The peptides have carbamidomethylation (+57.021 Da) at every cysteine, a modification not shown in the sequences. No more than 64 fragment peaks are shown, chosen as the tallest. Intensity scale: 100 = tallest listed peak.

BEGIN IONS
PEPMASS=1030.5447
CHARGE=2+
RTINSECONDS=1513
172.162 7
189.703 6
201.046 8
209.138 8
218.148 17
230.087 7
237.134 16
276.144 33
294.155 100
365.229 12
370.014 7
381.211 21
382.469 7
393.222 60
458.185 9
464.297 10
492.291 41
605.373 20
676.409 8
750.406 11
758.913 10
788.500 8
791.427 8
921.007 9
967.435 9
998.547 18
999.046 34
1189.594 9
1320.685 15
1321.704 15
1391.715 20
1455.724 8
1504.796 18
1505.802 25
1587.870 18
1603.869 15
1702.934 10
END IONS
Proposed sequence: GVHVVLASGRPTSAM[+15.9949]TVYAK (90%)
PTMs: oxidation on M15
Mass error: -6.6 ppm
Intensity explained: 78%
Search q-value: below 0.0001
Source protein: Cof-like hydrolase (Fjoh_5042, A5F9S5)
Location: 36-55
Observed mass: 2059.075 Da
Labelled peaks: 218.148: y2 +AK, 381.211: y3 +Y, 1455.724: y14, 294.155: b3 +GVH, 393.222: b4 +V, 492.291: b5 +V, 605.373: b6 +L, 676.409: b7 +A, 1320.685: y13-CH4SO, 1391.715: y14-CH4SO, 1504.796: y15-CH4SO, 1603.869: y16-CH4SO, 1702.934: y17-CH4SO, 276.144: b3-H2O, 365.229: a4, 464.297: a5, 998.547: p-CH4SO^2+, 209.138: VH-CO internal, 237.134: VH internal, 999.046: p-CH4SO^2+ isotope, 1505.802: y15-CH4SO isotope

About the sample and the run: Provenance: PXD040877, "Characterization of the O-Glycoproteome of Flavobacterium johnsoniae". The sample was taken from Flavobacterium johnsoniae UW101. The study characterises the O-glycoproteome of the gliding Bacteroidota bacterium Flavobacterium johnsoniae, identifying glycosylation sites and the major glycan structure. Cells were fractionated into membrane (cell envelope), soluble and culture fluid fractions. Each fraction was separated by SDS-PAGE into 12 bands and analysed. Experimental condition: strain: UW101; material: soluble fraction; extract: SDS-PAGE gel bands, trypsin digest. The digest was prepared with trypsin. Acquisition was done on Orbitrap Fusion Lumos.